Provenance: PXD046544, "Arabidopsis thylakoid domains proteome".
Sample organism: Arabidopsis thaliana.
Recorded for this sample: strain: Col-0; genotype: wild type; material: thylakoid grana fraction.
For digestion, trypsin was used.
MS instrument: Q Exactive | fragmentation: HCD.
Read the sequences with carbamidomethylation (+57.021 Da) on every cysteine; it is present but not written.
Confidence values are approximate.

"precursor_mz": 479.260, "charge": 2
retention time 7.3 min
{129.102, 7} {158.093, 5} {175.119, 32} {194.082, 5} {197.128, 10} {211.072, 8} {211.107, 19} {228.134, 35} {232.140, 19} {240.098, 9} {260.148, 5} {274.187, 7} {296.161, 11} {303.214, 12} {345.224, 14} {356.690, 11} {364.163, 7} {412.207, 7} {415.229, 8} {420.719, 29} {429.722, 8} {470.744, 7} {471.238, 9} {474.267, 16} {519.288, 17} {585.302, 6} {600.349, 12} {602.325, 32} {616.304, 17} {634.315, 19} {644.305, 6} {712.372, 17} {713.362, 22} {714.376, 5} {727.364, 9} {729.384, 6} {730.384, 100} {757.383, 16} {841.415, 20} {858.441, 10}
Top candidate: VQQQEAVR [99%]
PTMs: none; Matched intensity: 63%; Backbone bonds with an ion: 7 of 7; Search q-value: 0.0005; Measured neutral mass: 956.505 Da; Order not fixed by the main ion series: none
Fragment annotation:
y(1): 175.119
y(2): 274.187
y(3): 345.224
y(4): 474.267
y(5): 602.325
y(6): 730.384
y(7): 858.441
y(7)^2+: 429.722
b(2): 228.134
y(1)-NH3: 158.093
y(5)-NH3: 585.302
y(6)-H2O: 712.372
y(6)-NH3: 713.362
y(6)-H2O^2+: 356.690
y(7)-NH3: 841.415
y(7)-H2O^2+: 420.719
b(2)-NH3: 211.107
p-NH3^2+: 470.744